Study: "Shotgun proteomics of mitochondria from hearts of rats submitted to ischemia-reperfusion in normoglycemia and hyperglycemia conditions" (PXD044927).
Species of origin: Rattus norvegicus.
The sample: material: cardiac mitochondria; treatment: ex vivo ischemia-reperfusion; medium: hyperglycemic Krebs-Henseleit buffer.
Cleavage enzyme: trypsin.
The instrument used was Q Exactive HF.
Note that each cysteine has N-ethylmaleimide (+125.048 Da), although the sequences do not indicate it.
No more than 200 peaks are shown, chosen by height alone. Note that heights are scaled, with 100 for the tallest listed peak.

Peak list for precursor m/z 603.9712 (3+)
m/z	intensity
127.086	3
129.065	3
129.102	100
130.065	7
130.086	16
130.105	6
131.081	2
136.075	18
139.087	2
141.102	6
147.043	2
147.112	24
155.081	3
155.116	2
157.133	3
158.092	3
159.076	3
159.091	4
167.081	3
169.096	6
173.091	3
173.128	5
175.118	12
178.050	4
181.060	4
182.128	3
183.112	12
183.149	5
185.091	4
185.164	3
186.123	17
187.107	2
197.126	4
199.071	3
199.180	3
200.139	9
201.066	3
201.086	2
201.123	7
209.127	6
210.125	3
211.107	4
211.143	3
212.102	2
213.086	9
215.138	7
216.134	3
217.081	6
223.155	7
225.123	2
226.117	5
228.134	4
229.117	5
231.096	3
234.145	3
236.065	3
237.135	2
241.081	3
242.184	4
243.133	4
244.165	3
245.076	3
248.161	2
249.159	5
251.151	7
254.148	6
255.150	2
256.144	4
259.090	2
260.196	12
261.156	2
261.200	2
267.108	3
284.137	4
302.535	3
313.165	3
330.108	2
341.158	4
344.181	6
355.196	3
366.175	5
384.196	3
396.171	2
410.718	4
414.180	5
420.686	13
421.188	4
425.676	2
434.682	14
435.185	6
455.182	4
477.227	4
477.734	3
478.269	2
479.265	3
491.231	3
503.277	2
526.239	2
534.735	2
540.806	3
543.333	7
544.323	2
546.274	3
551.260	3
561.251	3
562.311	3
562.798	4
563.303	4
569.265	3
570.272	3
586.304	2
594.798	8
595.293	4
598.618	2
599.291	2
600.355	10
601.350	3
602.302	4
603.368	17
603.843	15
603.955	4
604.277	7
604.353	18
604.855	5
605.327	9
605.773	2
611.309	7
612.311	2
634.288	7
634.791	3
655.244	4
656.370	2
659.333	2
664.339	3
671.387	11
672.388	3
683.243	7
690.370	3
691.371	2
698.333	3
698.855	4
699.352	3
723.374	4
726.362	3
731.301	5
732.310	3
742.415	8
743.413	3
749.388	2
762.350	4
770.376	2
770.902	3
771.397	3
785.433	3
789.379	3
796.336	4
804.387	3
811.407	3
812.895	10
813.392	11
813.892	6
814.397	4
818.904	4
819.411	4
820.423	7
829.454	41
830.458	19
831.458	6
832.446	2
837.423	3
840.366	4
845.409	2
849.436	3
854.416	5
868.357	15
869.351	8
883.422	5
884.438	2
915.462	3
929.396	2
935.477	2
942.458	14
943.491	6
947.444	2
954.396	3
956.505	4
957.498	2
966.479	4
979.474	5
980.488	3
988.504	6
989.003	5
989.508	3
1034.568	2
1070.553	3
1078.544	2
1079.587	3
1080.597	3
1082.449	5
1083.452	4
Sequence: GKCTTDHISAAGPWLK
Probability: 99%
Other contenders: nothing close
Modified residues: only the fixed ones | Calculated mass: 1808.8880 Da | Mass error: +2.1 ppm | Bond coverage: 11 of 15 | Source protein: Aconitate hydratase, mitochondrial (Aco2, Q9ER34) | Residues: 590-605 | Neutral mass: 1808.892 Da
Peaks accounted for: 147.11 = y1+; 260.20 = y2+; 543.33 = y4+; 600.36 = y5+; 671.39 = y6+; 742.42 = y7+; 829.45 = y8+; 1079.59 = y10+; 698.86 = y13++; 812.90 = y14++; 186.12 = b2+; 414.18 = b3+; 731.30 = b6+; 868.36 = b7+; 434.68 = b7++; 491.23 = b8++; 534.74 = b9++; 605.77 = b11++; 634.29 = b12++; 129.10 = y1-H2O+; 130.09 = y1-NH3+; 242.18 = y2-H2O+; 804.39 = y14-NH3++; 169.10 = b2-NH3+; 396.17 = b3-H2O+; 425.68 = b7-H2O++; 561.25 = b10-H2O++; 840.37 = a7+; 226.12 = internal AGP; 341.16 = internal GPW; 366.18 = internal DHI; 159.09 = imm W; 130.11 = y1-H2O+ 13C; 261.20 = y2+ 13C; 435.19 = b7++ 13C; 634.79 = b12++ 13C; 672.39 = y6+ 13C; 699.35 = y13++ 13C; 732.31 = b6+ 13C; 743.41 = y7+ 13C; 813.39 = y14++ 13C; 813.89 = y14++ 13C2; 814.40 = y14++ 13C3; 830.46 = y8+ 13C; 831.46 = y8+ 13C2; 1080.60 = y10+ 13C